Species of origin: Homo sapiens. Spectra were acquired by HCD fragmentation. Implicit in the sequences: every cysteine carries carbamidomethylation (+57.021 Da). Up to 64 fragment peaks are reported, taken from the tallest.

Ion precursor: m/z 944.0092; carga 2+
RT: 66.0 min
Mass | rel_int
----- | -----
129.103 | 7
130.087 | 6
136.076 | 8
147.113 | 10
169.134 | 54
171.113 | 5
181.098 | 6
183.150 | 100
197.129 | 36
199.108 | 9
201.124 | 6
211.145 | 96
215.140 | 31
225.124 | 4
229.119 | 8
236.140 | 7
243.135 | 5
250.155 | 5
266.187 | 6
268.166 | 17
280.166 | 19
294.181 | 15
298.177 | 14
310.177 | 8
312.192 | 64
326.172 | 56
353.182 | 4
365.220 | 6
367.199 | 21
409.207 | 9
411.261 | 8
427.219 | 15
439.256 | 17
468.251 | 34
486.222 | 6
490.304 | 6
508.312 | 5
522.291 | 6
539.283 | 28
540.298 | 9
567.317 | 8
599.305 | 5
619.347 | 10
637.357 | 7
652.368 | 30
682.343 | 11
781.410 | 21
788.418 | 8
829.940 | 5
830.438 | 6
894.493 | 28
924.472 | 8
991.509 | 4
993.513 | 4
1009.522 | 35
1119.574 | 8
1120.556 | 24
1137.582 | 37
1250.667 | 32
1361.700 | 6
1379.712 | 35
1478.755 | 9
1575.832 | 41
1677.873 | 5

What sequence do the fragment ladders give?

The precursor at m/z 944.0092, charge 2+, has a neutral mass of 1886.004 Da.

In the y series, reading runs from the C-terminus and begins at water plus a proton (19.018):
y1 147.113: +128.095 = K
y2 310.177: +163.064 = Y
y3 367.199: +57.022 = G
y4 468.251: +101.052 = T
y5 539.283: +71.032 = A
y6 652.368: +113.085 = L/I
y7 781.410: +129.042 = E
y8 894.493: +113.083 = L/I
y9 1009.522: +115.029 = D
y10 1137.582: +128.060 = Q
y11 1250.667: +113.085 = L/I
y12 1379.712: +129.045 = E
y14 1575.832: +196.120 = a gap consistent with P + V
Gap between the last y ion and the whole peptide (MH+): 311.18 = a gap of unknown composition

The b ions, taken from the N-terminus, build up from a proton (1.007):
b2 211.145: +210.138 = a gap consistent with L/I + P
b3 312.192: +101.047 = T
b5 508.312: +196.120 = a gap consistent with P + V
b6 637.357: +129.045 = E

Together the steps give {210.138}T{196.120}ELQDLELATGYK, with each open stretch written as its mass. L is written for L/I.

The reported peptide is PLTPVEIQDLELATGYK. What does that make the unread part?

210.138 = PL (calculated 210.137)
196.120 = PV (calculated 196.121)
Calculated mass 1886.004 Da; observed 1886.004 Da.

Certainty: confident, 99%
Labelled peaks: 147.113 y1, 310.177 y2, 367.199 y3, 468.251 y4, 539.283 y5, 652.368 y6, 781.410 y7, 894.493 y8, 1009.522 y9, 1137.582 y10, 1250.667 y11, 1379.712 y12, 1575.832 y14, 788.418 y14^2+, 211.145 b2, 312.192 b3, 508.312 b5, 637.357 b6, 129.103 y1-H2O, 130.087 y1-NH3, 991.509 y9-H2O, 1119.574 y10-H2O, 1120.556 y10-NH3, 1361.700 y12-H2O, 829.940 y15-H2O^2+, 294.181 b3-H2O, 490.304 b5-H2O, 619.347 b6-H2O, 183.150 a2, 169.134 PV-CO internal, 171.113 TP-CO internal, 181.098 TP-H2O internal, 197.129 PV internal, 199.108 TP internal, 201.124 VE-CO internal, 215.140 LT internal, 225.124 EI-H2O internal, 229.119 VE internal, 243.135 EI internal, 280.166 TPV-H2O internal, 298.177 TPV internal, 326.172 PVE internal, 411.261 LTPV internal, 427.219 TPVE internal, 439.256 PVEI internal, 486.222 EIQD internal, 567.317 PVEIQ internal, 682.343 PVEIQD internal, 136.076 Imm-Y, 830.438 y15-H2O^2+ M+1